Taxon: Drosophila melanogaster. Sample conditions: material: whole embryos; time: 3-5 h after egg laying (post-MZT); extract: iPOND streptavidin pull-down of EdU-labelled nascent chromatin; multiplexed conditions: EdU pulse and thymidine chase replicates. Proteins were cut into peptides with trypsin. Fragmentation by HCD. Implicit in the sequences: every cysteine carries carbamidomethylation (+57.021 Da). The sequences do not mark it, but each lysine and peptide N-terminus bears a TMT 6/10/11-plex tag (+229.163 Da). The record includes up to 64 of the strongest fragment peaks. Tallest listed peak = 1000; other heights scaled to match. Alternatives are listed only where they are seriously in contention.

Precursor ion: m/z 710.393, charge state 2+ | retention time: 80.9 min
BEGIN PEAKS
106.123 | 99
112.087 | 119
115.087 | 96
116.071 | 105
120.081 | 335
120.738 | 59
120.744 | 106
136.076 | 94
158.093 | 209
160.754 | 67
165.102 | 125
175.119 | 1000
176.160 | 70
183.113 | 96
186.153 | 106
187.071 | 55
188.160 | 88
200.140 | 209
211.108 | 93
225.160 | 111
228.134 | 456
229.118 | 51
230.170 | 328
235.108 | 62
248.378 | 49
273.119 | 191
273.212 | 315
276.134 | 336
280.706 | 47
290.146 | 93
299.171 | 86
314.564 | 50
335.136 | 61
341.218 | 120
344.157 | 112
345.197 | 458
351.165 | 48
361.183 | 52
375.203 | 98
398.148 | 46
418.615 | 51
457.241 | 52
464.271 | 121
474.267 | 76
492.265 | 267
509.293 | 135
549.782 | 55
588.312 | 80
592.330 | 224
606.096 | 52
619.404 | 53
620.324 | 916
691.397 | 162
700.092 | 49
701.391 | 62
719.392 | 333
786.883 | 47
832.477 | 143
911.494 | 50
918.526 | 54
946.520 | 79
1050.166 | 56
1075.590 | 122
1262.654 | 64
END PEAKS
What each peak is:
m/z 175.119: y1
m/z 620.324: b3
m/z 345.197: b1
m/z 228.134: internal QV
m/z 276.134: internal FQ
m/z 120.081: imm(F)
m/z 719.392: b4
m/z 230.170: intact tag
m/z 492.265: b2
m/z 592.330: a3
m/z 200.140: internal QV-CO
m/z 158.093: y1-NH3
m/z 273.119: y2-NH3
m/z 691.397: a4
m/z 832.477: b5
m/z 1075.590: y9
m/z 464.271: a2
m/z 341.218: internal QVL
m/z 112.087: imm(R-NH3)
m/z 344.157: y3-NH3
m/z 375.203: internal FQV
m/z 290.146: y2
m/z 299.171: internal NLA
m/z 588.312: y5
m/z 946.520: b6
m/z 474.267: y4
m/z 701.391: y6
m/z 187.071: internal AD
m/z 918.526: a6
m/z 361.183: y3
m/z 457.241: y4-NH3
m/z 911.494: y8-NH3
Proposed peptide: DFQVLNLADR (prob. 0.99)
Theoretical neutral mass: 1418.7721 Da
Bond coverage: 9 of 9
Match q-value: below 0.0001
Measured neutral mass: 1418.771 Da